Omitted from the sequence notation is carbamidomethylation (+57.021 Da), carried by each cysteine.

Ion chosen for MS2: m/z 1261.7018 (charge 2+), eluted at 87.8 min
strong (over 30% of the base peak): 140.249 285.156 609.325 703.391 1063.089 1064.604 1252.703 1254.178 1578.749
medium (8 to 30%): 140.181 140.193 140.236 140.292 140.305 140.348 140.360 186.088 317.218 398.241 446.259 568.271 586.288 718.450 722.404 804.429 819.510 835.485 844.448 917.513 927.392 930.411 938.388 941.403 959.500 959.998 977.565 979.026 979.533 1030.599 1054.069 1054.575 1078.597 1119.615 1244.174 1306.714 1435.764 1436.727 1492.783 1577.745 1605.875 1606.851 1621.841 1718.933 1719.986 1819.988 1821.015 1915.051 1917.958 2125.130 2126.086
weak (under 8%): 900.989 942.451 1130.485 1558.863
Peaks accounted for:
  317.218 y3 +GIK
  446.259 y4 +E
  609.325 y5 +Y
  722.404 y6 +I
  835.485 y7 +L
  1492.783 y13
  1605.875 y14 +L
  1718.933 y15 +L
  1819.988 y16 +T
  979.026 y17++ +H
  2125.130 y19 +PA
  1063.089 y19++
  1119.615 y20++ +L
  186.088 b2 +GQ
  285.156 b3 +V
  398.241 b4 +L
  703.391 b7 +PAH
  804.429 b8 +T
  917.513 b9 +L
  1030.599 b10 +L
  1558.863 b15
  844.448 b16++ +E
  900.989 b17++ +L
  1054.069 y19-H2O++
  1054.575 y19-NH3++
  1252.703 p-H2O++
  979.533 y17++ 13C
Best hit: GQVLPAHTLLNTVDVELIYEGIK - 99%
Modifications: none | Explained intensity: 50% | Bonds covered: 14 of 22 | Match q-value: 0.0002 | Protein match: Acetyl-CoA carboxylase 1 (Acaca, P11497) | Order taken from the database: G1-Q2, P5-A6, N11-V15, G21-K23

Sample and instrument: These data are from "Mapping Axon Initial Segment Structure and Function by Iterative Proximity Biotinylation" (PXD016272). Taxon: Rattus norvegicus. Recorded for this sample: strain: Sprague-Dawley; material: primary hippocampal neurons; extract: streptavidin pull-down of biotinylated proteins. The protease used was trypsin. Fragment ions were generated by HCD.